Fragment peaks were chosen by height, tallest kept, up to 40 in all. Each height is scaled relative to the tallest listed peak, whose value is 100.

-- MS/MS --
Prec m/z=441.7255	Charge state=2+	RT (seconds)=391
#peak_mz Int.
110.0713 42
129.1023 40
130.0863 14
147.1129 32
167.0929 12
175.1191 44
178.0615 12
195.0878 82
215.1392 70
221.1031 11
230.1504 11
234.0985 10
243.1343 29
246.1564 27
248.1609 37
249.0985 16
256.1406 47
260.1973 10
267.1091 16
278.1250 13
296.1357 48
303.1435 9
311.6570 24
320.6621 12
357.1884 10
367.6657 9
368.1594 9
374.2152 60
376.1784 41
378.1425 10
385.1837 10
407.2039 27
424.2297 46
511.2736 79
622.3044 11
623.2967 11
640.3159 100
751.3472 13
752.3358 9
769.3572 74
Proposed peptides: {"LEEHQAR": "99%"}
Elemental formula: C36H59N13O13 | Mass error: +1.0 ppm | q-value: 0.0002 | Protein match: Scaffold attachment factor B2 (SAFB2, Q14151) | Measured neutral mass: 881.436 Da | Order taken from the database: none
Ions assigned: {"immonium H": 110.0713, "y1": 175.1191, "a2": 215.1392, "b2": 243.1343, "y2": 246.1564, "int EH-H2O": 249.0985, "y4++": 256.1406, "int EH": 267.1091, "y5-H2O++": 311.6570, "y5++": 320.6621, "y3-NH3": 357.1884, "y3": 374.2152, "y6-H2O++": 376.1784, "y6++": 385.1837, "y4": 511.2736, "y5-H2O": 622.3044, "y5-NH3": 623.2967, "y5": 640.3159, "y6-H2O": 751.3472, "y6-NH3": 752.3358, "y6": 769.3572}

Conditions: This sample is of Homo sapiens origin. Sample conditions: strain: HEK293T; material: cells; genotype: control vector; treatment: control (empty vector); extract: anti-Flag immunoprecipitation. Proteins were subjected to digestion with trypsin. Instrument = Orbitrap Fusion Lumos; fragmentation = HCD.